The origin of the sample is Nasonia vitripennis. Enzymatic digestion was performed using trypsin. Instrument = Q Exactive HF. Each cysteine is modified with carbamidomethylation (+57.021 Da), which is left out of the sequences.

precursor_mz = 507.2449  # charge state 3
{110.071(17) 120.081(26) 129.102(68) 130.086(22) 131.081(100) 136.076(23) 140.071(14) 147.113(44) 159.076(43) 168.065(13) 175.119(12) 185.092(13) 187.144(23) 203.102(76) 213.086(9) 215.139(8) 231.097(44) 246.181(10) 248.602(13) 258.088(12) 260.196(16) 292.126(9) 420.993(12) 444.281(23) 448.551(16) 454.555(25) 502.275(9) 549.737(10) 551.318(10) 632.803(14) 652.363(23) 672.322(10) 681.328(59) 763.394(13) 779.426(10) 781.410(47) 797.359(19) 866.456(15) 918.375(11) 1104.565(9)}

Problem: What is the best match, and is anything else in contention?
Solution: SAPCTHSSFTPTVK (confidence 99%)

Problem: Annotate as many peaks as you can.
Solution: 131.081 a2, 129.102 y1-H2O, 681.328 y12 2+, 147.113 y1, 159.076 b2, 120.081 imm(F), 454.555 y12 3+, 444.281 y4, 130.086 y1-NH3, 110.071 imm(H), 866.456 y8, 632.803 y11 2+, 258.088 int(PC), 672.322 y12-H2O 2+, 779.426 y7, 246.181 y2, 1104.565 y10